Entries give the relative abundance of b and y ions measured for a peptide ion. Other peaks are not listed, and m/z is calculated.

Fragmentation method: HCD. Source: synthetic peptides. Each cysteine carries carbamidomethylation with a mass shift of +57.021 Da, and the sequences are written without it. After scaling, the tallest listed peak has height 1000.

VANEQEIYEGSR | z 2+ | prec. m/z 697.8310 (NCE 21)
- 171.113/168 <b2>
- 175.119/63 <y1>
- 262.151/62 <y2>
- 285.156/193 <b3>
- 319.172/414 <y3>
- 414.198/326 <b4>
- 448.215/364 <y4>
- 491.235/37 <y8++>
- 542.257/314 <b5>
- 611.278/1000 <y5>
- 612.778/996 <y10++>
- 648.297/275 <y11++>
- 671.299/294 <b6>
- 724.362/581 <y6>
- 784.384/346 <b7>
- 853.405/757 <y7>
- 947.447/127 <b8>
- 981.464/688 <y8>
- 1076.490/140 <b9>
- 1110.506/274 <y9>
- 1133.511/17 <b10>
- 1220.543/41 <b11>
- 1224.549/227 <y10>
- 1295.586/61 <y11>

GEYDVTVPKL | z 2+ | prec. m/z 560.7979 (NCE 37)
- 132.102/92 <y1>
- 187.071/214 <b2>
- 260.197/263 <y2>
- 350.135/23 <b3>
- 357.250/1000 <y3>
- 456.318/74 <y4>
- 465.162/28 <b4>
- 532.287/14 <y9++>
- 557.366/59 <y5>
- 656.434/46 <y6>
- 771.461/54 <y7>
- 934.524/15 <y8>
- 989.494/35 <b9>

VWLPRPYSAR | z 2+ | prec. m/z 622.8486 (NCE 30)
- 175.119/685 <y1>
- 286.155/1000 <b2>
- 399.239/130 <b3>
- 423.733/339 <y7++>
- 480.275/141 <y8++>
- 573.314/126 <y9++>
- 593.304/328 <y5>
- 1070.578/401 <b9>

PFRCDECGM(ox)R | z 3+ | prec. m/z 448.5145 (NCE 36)
- 175.119/707 <y1>
- 201.118/61 <b3++>
- 245.128/150 <b2>
- 270.107/24 <y4++>
- 281.134/84 <b4++>
- 322.154/61 <y2>
- 338.647/1000 <b5++>
- 379.176/355 <y3>
- 401.230/99 <b3>
- 403.169/174 <b6++>
- 483.184/22 <b7++>
- 539.206/234 <y4>
- 550.208/131 <y8++>
- 623.742/404 <y9++>
- 668.249/99 <y5>
- 676.287/522 <b5>
- 805.330/233 <b6>
- 943.307/54 <y7>
- 1022.382/27 <b8>

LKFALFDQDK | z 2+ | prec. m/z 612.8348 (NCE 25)
- 147.113/60 <y1>
- 242.186/402 <b2>
- 262.140/35 <y2>
- 389.255/114 <b3>
- 390.198/110 <y3>
- 460.292/81 <b4>
- 492.245/8 <y8++>
- 505.225/99 <y4>
- 556.293/252 <y9++>
- 573.376/107 <b5>
- 652.294/221 <y5>
- 720.444/40 <b6>
- 765.378/181 <y6>
- 835.471/111 <b7>
- 836.415/298 <y7>
- 963.530/19 <b8>
- 983.483/1000 <y8>
- 1078.557/60 <b9>

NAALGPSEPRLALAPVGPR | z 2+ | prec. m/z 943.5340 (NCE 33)
- 175.119/76 <y1>
- 186.087/205 <b2>
- 257.124/216 <b3>
- 272.172/23 <y2>
- 329.193/41 <y3>
- 370.208/36 <b4>
- 525.314/139 <y5>
- 573.859/1000 <y11++>
- 596.352/79 <y6>
- 638.380/25 <y12++>
- 709.436/29 <y7>
- 730.423/43 <y14++>
- 758.933/71 <y15++>
- 780.473/44 <y8>
- 815.475/26 <y16++>
- 850.994/34 <y17++>
- 893.557/89 <y9>
- 993.511/37 <b10>
- 1146.711/79 <y11>
- 1290.716/26 <b13>
- 1361.754/134 <b14>
- 1362.785/60 <y13>

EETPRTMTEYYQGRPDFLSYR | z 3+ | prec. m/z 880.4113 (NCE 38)
- 175.119/1000 <y1>
- 259.092/245 <b2>
- 338.182/214 <y2>
- 685.367/935 <y5>
- 871.894/248 <b14++>
- 897.446/865 <y7>
- 977.934/382 <b16++>
- 1013.970/302 <y16++>
- 1075.472/584 <b9>
- 1238.536/180 <b10>
- 1401.599/210 <b11>